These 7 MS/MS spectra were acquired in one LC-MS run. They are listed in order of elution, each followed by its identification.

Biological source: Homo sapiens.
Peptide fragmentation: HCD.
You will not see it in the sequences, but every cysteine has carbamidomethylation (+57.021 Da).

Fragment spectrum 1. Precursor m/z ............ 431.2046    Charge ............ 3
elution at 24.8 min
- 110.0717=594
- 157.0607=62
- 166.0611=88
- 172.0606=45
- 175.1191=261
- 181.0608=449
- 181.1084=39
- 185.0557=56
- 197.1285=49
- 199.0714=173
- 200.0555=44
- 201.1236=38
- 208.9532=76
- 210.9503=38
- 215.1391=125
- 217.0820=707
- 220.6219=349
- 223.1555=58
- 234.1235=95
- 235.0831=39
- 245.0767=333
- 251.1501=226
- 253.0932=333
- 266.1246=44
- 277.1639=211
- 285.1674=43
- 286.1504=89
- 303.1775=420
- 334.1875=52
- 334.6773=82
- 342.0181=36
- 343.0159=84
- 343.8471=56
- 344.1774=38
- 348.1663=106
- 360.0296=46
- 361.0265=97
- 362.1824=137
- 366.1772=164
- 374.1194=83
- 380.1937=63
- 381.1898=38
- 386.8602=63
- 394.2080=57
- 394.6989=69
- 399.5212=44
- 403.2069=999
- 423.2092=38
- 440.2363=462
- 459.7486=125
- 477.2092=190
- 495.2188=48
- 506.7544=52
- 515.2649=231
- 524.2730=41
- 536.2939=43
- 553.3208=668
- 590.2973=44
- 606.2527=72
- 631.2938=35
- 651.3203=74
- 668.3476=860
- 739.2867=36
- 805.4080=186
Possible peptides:
1. DEEIHDLHQR (0.99)
Identified fragments: immonium H 110.0717 | y1 175.1191 | a2 217.0820 | y3²⁺ 220.6219 | internal IH-CO 223.1555 | b2 245.0767 | internal IH 251.1501 | internal HD 253.0932 | internal HQ 266.1246 | y4²⁺ 277.1639 | y2-H2O 285.1674 | y2-NH3 286.1504 | y2 303.1775 | y5²⁺ 334.6773 | internal EIH-H2O 362.1824 | internal IHD 366.1772 | b3 374.1194 | internal EIH 380.1937 | y6²⁺ 403.2069 | y3-NH3 423.2092 | y3 440.2363 | y7²⁺ 459.7486 | b8²⁺ 495.2188 | y8-H2O²⁺ 515.2649 | y8²⁺ 524.2730 | y4-NH3 536.2939 | y4 553.3208 | b5-H2O 606.2527 | y5-NH3 651.3203 | y5 668.3476 | b6 739.2867 | y6 805.4080

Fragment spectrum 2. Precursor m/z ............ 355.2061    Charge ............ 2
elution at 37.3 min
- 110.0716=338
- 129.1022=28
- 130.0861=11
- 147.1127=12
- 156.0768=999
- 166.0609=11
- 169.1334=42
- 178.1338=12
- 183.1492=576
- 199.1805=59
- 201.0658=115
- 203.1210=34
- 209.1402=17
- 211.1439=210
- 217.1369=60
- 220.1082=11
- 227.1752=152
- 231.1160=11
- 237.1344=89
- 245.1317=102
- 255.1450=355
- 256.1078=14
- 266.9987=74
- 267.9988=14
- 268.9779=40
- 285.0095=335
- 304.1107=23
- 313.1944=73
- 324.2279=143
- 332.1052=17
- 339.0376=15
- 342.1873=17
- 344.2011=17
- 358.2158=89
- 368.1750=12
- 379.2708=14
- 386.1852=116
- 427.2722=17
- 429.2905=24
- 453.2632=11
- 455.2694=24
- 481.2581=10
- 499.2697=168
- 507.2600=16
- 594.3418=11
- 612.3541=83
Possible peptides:
1. PLLMVH (0.98)
Identified fragments: immonium H 110.0716 | y1 156.0768 | a2 183.1492 | internal LL-CO 199.1805 | internal MV-CO 203.1210 | b2 211.1439 | internal LM-CO 217.1369 | internal LL 227.1752 | internal MV 231.1160 | y2-H2O 237.1344 | internal LM 245.1317 | y2 255.1450 | b3 324.2279 | internal LMV 344.2011 | internal LLM 358.2158 | y3-H2O 368.1750 | y3 386.1852 | a4 427.2722 | b4 455.2694 | y4-H2O 481.2581 | y4 499.2697 | y5 612.3541

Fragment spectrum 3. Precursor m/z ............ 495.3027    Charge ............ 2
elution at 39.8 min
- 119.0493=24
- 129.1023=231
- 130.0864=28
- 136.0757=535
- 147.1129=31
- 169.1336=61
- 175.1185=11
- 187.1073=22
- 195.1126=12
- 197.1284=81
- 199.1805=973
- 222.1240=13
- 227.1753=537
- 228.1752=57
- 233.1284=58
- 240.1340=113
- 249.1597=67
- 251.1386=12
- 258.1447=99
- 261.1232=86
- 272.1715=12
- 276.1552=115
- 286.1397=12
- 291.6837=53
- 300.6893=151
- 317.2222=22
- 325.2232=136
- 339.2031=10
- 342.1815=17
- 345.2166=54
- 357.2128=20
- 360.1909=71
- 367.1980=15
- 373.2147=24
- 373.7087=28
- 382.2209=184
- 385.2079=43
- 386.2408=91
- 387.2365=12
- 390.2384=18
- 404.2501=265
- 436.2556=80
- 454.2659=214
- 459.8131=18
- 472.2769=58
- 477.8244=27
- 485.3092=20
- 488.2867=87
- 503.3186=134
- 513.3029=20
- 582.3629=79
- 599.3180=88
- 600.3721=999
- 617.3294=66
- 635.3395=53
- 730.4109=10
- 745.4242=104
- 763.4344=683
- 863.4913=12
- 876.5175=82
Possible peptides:
1. LLYPVKEK (0.99)
Identified fragments: y1-H2O 129.1023 | y1-NH3 130.0864 | immonium Y 136.0757 | y1 147.1129 | internal PV-CO 169.1336 | internal PV 197.1284 | a2 199.1805 | b2 227.1753 | internal YP-CO 233.1284 | y2-H2O 258.1447 | internal YP 261.1232 | y2 276.1552 | y5-H2O²⁺ 291.6837 | y5²⁺ 300.6893 | internal PVK 325.2232 | internal VKE-H2O 339.2031 | internal VKE 357.2128 | internal YPV 360.1909 | y6-H2O²⁺ 373.2147 | y6-NH3²⁺ 373.7087 | y6²⁺ 382.2209 | y3-H2O 386.2408 | b3 390.2384 | y3 404.2501 | internal PVKE 454.2659 | y4-H2O 485.3092 | internal YPVK 488.2867 | y4 503.3186 | y5-H2O 582.3629 | y5 600.3721 | y6-H2O 745.4242 | y6 763.4344 | y7 876.5175

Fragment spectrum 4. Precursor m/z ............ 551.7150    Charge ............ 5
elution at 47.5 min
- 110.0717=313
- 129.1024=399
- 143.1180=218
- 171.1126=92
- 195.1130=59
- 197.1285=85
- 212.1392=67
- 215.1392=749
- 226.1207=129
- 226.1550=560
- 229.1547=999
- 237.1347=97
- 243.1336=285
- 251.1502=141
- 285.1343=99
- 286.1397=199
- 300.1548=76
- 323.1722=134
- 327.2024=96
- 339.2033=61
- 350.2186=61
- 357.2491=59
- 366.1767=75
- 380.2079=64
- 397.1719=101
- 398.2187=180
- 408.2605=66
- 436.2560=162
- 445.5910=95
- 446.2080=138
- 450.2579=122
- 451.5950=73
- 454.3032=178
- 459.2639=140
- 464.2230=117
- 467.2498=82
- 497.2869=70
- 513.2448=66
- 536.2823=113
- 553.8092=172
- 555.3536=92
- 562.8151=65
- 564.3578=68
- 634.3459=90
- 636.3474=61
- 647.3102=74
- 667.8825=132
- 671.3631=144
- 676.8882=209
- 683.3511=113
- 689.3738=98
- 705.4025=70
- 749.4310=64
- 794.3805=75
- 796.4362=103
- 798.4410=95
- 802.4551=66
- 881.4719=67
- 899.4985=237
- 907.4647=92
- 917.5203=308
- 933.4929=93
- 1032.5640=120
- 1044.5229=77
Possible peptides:
1. IEGLDIHFIHVKPPQLPAGHTPKPL (0.90)
Identified fragments: immonium H 110.0717 | internal GL-CO 143.1180 | internal GL 171.1126 | internal PP 195.1130 | a2 215.1392 | internal PQ 226.1207 | internal KP 226.1550 | y2 229.1547 | internal HV 237.1347 | b2 243.1336 | internal IH 251.1502 | internal HF 285.1343 | internal GLD 286.1397 | b3 300.1548 | internal PPQ 323.1722 | internal TPK 327.2024 | internal PQL 339.2033 | internal IHV 350.2186 | y3 357.2491 | internal DIH 366.1767 | internal IHF 398.2187 | internal PPQL 436.2560 | y9-H2O²⁺ 450.2579 | y13³⁺ 451.5950 | y4 454.3032 | y9²⁺ 459.2639 | internal PAGHT 464.2230 | internal FIHV 497.2869 | internal DIHF 513.2448 | y5 555.3536 | y13-H2O²⁺ 667.8825 | y13²⁺ 676.8882 | y19³⁺ 705.4025 | y7 749.4310 | y8-H2O 802.4551 | b8-H2O 907.4647 | y9 917.5203

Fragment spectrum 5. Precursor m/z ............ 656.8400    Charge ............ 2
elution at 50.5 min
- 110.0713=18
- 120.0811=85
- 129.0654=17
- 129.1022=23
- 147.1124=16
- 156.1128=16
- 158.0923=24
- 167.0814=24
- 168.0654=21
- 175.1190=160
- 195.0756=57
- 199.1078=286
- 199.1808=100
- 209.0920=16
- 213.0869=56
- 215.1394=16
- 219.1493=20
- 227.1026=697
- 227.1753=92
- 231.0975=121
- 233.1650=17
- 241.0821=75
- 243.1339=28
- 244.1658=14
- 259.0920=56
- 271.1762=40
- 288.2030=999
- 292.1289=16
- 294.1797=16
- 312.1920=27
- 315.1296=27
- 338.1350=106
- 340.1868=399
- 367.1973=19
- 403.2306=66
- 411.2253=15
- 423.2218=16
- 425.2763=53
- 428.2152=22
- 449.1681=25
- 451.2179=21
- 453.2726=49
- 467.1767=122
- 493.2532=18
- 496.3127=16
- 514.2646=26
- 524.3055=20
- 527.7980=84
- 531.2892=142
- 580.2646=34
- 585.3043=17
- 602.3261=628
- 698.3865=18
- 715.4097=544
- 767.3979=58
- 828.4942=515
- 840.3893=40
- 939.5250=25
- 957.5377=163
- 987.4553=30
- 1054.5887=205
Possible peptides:
1. EEPELLAQDIR (0.99)
Identified fragments: y1-NH3 158.0923 | y1 175.1190 | internal EP-CO 199.1078 | internal LL-CO 199.1808 | internal EP-H2O 209.0920 | internal EL-CO 215.1394 | internal EP 227.1026 | internal LL 227.1753 | a2 231.0975 | b2-H2O 241.0821 | internal EL 243.1339 | b2 259.0920 | y2-NH3 271.1762 | y2 288.2030 | internal AQD 315.1296 | b3-H2O 338.1350 | internal PEL 340.1868 | y3 403.2306 | internal LAQD 428.2152 | internal PELL 453.2726 | b4-H2O 467.1767 | y4-NH3 514.2646 | internal PELLA 524.3055 | y9²⁺ 527.7980 | y4 531.2892 | b5-H2O 580.2646 | y5-NH3 585.3043 | y5 602.3261 | y6-NH3 698.3865 | y6 715.4097 | y7 828.4942 | y8-H2O 939.5250 | y8 957.5377 | y9 1054.5887

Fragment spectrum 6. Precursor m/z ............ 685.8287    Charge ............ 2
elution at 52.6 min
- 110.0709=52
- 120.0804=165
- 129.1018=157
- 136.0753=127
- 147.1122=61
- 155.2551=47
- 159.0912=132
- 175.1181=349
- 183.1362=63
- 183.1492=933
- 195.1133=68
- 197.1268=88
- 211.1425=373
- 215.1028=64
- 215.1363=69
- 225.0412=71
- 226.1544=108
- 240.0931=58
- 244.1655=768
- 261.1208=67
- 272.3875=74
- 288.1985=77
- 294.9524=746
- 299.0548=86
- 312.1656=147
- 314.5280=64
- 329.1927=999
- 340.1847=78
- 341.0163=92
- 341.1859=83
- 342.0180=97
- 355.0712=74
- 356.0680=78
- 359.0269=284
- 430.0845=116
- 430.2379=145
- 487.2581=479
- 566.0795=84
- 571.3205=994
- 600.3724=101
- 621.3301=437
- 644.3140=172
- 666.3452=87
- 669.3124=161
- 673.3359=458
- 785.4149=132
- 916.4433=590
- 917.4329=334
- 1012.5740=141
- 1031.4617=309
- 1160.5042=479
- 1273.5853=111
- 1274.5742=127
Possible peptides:
1. PLEDGWWGPGTR (0.99)
Identified fragments: immonium W 159.0912 | y1 175.1181 | a2 183.1492 | b2 211.1425 | b3 340.1847 | y4 430.2379 | y5 487.2581 | y6 673.3359 | y8 916.4433 | y9 1031.4617 | y10 1160.5042 | y11 1273.5853

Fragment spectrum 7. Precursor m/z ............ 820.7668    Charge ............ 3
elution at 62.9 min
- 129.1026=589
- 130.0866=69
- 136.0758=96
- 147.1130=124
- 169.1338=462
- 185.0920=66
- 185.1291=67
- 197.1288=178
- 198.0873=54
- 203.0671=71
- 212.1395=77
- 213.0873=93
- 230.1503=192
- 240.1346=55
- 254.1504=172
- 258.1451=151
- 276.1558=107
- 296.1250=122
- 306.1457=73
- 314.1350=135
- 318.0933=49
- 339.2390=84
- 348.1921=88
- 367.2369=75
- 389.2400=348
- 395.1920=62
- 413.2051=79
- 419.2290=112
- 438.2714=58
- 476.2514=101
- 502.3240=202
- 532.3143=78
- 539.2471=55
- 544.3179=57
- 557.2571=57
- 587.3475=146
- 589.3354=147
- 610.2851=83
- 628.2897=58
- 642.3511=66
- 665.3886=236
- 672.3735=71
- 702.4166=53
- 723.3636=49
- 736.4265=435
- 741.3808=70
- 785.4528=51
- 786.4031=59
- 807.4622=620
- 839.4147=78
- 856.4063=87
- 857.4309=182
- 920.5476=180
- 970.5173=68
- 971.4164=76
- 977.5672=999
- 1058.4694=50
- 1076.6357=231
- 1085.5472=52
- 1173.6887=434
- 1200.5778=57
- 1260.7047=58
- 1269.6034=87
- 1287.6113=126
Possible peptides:
1. TKPDTVGSALN(+0.98)DSPVGLAAYILEK (0.99)
Identified fragments: y1-H2O 129.1026 | y1-NH3 130.0866 | immonium Y 136.0758 | y1 147.1130 | internal PV-CO 169.1338 | internal SP 185.0920 | internal AL 185.1291 | internal PV 197.1288 | internal DS 203.0671 | b2-H2O 212.1395 | internal PD 213.0873 | b2 230.1503 | internal PVG 254.1504 | y2-H2O 258.1451 | y2 276.1558 | internal PDT-H2O 296.1250 | internal AAY 306.1457 | internal PDT 314.1350 | internal N(+0.98)DS 318.0933 | internal AYI 348.1921 | internal PVGL 367.2369 | y3 389.2400 | internal PDTV 413.2051 | internal LAAY 419.2290 | internal PVGLA 438.2714 | y4 502.3240 | internal PDTVGS 557.2571 | y11²⁺ 587.3475 | b6 642.3511 | y5 665.3886 | y6 736.4265 | b8 786.4031 | y7 807.4622 | b9 857.4309 | y8 920.5476 | b10 970.5173 | y9 977.5672 | y10 1076.6357 | b11 1085.5472 | y11 1173.6887 | b12 1200.5778 | b13-H2O 1269.6034 | b13 1287.6113